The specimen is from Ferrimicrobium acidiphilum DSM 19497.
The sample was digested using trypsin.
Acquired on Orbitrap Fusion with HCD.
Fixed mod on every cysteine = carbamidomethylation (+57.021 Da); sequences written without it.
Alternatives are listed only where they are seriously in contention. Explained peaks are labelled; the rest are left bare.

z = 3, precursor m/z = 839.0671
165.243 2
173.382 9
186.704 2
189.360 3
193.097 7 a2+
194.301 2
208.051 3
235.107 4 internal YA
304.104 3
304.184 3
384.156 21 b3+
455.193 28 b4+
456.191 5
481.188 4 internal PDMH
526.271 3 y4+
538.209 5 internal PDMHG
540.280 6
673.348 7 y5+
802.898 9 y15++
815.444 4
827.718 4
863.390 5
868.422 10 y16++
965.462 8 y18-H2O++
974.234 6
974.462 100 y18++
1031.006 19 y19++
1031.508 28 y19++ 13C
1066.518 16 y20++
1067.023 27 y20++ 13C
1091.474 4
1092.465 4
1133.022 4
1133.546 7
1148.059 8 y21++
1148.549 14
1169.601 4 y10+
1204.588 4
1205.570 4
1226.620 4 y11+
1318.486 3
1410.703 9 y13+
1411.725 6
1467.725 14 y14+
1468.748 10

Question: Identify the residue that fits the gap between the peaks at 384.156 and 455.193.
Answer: Here the gap is 71.037, a match for alanine (A) with its residue mass of 71.037.

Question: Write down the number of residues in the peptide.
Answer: It contains 23 residues.

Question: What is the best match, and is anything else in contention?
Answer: GYYAIPDMHGPSGPTNALFGFFR
How sure: firm

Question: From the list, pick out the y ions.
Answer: y4, y5, y10, y11, y13, y14, y15, y16, y18, y19, y20 and y21.

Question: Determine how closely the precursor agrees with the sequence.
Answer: Compared with the calculated m/z (839.0670), the error amounts to +0.2 ppm.

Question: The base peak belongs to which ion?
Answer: Identity of m/z 974.462: y18++ - the last 18 residues (PDMHGPSGPTNALFGFFR), charge 2+.